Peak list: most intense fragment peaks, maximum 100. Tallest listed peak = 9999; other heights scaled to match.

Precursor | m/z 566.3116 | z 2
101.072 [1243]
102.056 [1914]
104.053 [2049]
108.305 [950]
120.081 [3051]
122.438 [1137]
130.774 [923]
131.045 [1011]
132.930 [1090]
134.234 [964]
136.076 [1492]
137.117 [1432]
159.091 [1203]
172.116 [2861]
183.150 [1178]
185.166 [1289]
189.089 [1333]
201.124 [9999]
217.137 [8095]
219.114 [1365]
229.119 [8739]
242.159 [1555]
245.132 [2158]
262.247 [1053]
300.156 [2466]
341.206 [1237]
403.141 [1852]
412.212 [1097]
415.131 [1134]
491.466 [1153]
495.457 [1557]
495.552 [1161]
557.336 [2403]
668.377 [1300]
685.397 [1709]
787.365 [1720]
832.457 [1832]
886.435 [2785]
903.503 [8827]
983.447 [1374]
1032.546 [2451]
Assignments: {"201.124": "a2", "903.503": "y8", "229.119": "b2", "120.081": "Imm-F", "300.156": "b3", "1032.546": "y9", "557.336": "y5", "102.056": "Imm-E", "832.457": "y7", "685.397": "y6", "242.159": "y2", "137.117": "y1-H2O", "219.114": "int. AF", "668.377": "y6-NH3", "101.072": "Imm-Q"}
Peptide candidates:
* VEAFQTTISK[+8.0142] (prob. 99%)
Modified residues: a heavy SILAC label on K10; Formula: C44[13C]6H82N10[15N]2O17; Calculated mass: 1130.6063 Da; Precursor mass error: +2.1 ppm; Bonds covered: 6 of 9; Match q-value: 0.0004; Residues the ladder does not order: T6-I8, S9-K10

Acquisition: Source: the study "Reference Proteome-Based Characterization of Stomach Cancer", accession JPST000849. The sample analysed here came from Homo sapiens. For digestion, trypsin was used. Spectra from Q Exactive, fragmentation method HCD.